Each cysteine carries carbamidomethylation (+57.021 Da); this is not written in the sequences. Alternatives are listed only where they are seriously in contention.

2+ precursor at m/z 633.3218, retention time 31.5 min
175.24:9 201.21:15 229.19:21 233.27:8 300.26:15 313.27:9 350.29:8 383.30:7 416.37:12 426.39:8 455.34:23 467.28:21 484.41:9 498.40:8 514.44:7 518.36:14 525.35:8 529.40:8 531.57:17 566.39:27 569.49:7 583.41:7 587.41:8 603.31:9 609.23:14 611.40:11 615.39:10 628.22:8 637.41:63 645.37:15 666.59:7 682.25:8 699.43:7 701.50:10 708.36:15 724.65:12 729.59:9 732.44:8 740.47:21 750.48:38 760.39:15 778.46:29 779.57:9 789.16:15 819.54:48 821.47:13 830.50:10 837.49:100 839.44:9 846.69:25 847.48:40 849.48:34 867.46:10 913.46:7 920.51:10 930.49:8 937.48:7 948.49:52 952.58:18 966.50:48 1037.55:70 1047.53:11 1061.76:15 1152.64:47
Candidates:
1. LDAESLAVYER, probability 99%
Modified residues: none | Chemical formula: C55H88N14O20 | Calculated monoisotopic mass: 1264.6299 Da | Precursor error: -0.7 ppm | Intensity explained: 42% | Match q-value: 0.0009 | Observed mass: 1264.629 Da | Stretches of unproven order: Y9-E10
Ions assigned:
837.49 → y7+
1037.55 → y9+
637.41 → y5+
966.50 → y8+
1152.64 → y10+
750.48 → y6+
566.39 → y4+
229.19 → b2+
467.28 → y3+
201.21 → a2+
300.26 → b3+
611.40 → b6-H2O+
175.24 → y1+
732.44 → y6-H2O+
682.25 → b7-H2O+

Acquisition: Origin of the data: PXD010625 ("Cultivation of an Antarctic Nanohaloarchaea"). The sample: run type: fraction series; organism: Candidatus Nanohaloarchaeum antarcticus with Halorubrum lacusprofundi (enrichment co-culture); material: cells (whole cell protein extract); extract: SDS-PAGE gel slice, in-gel trypsin digest; fraction: gel slice below 52 kDa. Digest: trypsin. The measurements were made on Orbitrap Fusion Lumos. Low-resolution MS/MS; allow 0.5 m/z on fragment masses.